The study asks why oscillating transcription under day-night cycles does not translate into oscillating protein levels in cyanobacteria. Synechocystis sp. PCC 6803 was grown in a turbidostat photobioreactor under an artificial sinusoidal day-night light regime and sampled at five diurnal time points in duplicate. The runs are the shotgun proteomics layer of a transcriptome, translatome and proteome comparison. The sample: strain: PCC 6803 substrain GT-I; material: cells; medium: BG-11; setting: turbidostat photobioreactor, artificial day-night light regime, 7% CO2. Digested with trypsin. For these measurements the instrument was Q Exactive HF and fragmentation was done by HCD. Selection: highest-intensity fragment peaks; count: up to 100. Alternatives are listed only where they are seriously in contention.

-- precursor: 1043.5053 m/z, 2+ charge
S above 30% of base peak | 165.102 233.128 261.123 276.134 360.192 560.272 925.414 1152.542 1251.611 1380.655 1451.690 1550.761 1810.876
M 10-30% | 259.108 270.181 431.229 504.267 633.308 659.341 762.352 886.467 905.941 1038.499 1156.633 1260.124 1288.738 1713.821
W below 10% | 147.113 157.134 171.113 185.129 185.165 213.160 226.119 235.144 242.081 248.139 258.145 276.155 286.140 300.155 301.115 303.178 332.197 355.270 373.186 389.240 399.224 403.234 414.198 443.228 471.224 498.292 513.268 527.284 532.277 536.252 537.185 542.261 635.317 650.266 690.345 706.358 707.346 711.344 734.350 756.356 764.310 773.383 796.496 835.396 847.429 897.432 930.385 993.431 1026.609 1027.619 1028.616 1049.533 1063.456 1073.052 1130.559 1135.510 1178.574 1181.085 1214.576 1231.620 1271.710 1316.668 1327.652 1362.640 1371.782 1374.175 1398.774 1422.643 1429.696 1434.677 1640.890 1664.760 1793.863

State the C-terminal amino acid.
Lysine, written K.

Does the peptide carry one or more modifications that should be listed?
Nope.

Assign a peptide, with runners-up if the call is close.
FQPYVAEVNLYEEDIEK 0.99

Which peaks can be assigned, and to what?
147.113 y1 +K, 276.155 y2 +E, 389.240 y3 +I, 504.267 y4 +D, 633.308 y5 +E, 762.352 y6 +E, 925.414 y7 +Y, 1038.499 y8 +L, 1152.542 y9 +N, 1251.611 y10 +V, 1380.655 y11 +E, 1451.690 y12 +A, 1550.761 y13 +V, 1713.821 y14 +Y, 905.941 y15++ +P, 276.134 b2 +FQ, 373.186 b3 +P, 536.252 b4 +Y, 635.317 b5 +V, 706.358 b6 +A, 835.396 b7 +E, 258.145 y2-H2O, 1135.510 y9-NH3, 1362.640 y11-H2O, 1434.677 y12-NH3, 897.432 y15-NH3++, 259.108 b2-NH3, 248.139 a2, 171.113 internal VA, 226.119 internal QP, 233.128 internal PY-CO, 261.123 internal PY, 300.155 internal VAE, 360.192 internal PYV, 399.224 internal VAEV, 414.198 internal AEVN, 431.229 internal PYVA, 537.185 internal YEED, 560.272 internal PYVAE, 659.341 internal PYVAEV

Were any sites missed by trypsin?
No missed cleavages.

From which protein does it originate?
Protein translocase subunit SecA (secA, Q55709), residues 17 to 33.

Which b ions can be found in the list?
b2, b3, b4, b5, b6 and b7.

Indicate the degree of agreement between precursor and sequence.
The calculated m/z comes out at 1043.5044, for an error of +0.9 ppm.